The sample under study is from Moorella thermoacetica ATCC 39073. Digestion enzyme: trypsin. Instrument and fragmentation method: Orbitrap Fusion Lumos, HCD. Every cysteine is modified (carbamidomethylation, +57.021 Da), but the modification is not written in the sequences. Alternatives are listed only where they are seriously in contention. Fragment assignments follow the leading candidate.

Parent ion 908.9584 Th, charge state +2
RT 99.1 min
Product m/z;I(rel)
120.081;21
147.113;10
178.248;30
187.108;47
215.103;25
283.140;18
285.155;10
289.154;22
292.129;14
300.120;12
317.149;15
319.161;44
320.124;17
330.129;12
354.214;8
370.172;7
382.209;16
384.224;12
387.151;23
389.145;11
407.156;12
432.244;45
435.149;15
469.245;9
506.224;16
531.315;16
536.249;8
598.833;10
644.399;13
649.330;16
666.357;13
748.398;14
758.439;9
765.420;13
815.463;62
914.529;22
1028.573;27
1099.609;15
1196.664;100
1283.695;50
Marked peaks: 147.11 is y1, 319.16 is y3, 432.24 is y4, 531.32 is y5, 644.40 is y6, 758.44 is y7, 815.46 is y8, 914.53 is y9, 1028.57 is y10, 1099.61 is y11, 1196.66 is y12, 598.83 is y12^2+, 1283.70 is y13, 215.10 is b2, 330.13 is b3, 387.15 is b4, 187.11 is a2, 283.14 is internal-PAN, 285.16 is internal-ANV, 292.13 is internal-GFS, 320.12 is internal-DGF, 370.17 is internal-SPAN, 382.21 is internal-PANV, 384.22 is internal-VGNL, 407.16 is internal-DGFS, 120.08 is immonium F
Call: DVDGFSPANVGNLVIGDK - 99%
Modifications: none
Calculated mass: 1815.9003 Da
Mass error: +1.1 ppm
Matched intensity: 77%
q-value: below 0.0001
From protein: Bifunctional protein FolD (folD, Q2RIB4)
Position in protein: 118-135
Species: Moorella thermoacetica
Precursor neutral mass: 1815.902 Da
Order taken from the database: D1-V2, G16-D17